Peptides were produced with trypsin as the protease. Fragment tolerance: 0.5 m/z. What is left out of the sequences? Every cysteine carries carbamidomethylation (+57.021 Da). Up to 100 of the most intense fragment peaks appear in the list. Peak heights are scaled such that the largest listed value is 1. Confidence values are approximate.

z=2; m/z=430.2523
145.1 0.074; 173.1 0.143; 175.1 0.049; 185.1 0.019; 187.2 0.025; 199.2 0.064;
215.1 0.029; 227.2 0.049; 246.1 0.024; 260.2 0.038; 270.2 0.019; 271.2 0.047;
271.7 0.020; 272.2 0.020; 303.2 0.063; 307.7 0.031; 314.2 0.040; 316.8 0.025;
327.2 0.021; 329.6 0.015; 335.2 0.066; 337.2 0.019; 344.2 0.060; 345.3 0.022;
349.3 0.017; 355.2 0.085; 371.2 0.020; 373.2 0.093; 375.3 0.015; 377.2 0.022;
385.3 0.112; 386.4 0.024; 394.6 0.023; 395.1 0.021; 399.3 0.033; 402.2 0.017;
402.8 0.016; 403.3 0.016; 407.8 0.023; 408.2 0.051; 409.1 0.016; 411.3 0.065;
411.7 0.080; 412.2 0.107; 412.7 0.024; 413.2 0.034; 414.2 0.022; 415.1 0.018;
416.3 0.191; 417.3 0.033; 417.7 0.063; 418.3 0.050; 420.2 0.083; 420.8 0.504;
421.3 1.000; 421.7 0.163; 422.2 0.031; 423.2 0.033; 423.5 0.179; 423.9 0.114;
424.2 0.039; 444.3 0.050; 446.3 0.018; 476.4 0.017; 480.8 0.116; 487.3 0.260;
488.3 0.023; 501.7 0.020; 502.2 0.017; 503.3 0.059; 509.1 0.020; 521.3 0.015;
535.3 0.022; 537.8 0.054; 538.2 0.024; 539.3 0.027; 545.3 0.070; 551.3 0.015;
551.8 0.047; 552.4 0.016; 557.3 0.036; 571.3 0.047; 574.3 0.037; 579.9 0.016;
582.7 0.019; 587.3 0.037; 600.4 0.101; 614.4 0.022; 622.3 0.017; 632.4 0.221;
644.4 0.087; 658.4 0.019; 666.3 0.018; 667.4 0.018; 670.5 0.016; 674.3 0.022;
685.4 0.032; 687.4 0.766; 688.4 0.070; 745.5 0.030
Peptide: TASLALQR
Posterior probability: 0.99
Alternatives: n/a
Elemental formula: C36H66N12O12; Monoisotopic mass: 858.4923 Da; Precursor neutral mass: 858.490 Da
What each peak is:
175.1: y1
303.2: y2
416.3: y3
487.3: y4
600.4: y5
687.4: y6
173.1: b2
260.2: b3
373.2: b4
444.3: b5
557.3: b6
685.4: b7
399.3: y3-17
355.2: b4-18
539.3: b6-18
145.1: a2
421.3: p-18(2+)
417.3: y3 isotope
488.3: y4 isotope
688.4: y6 isotope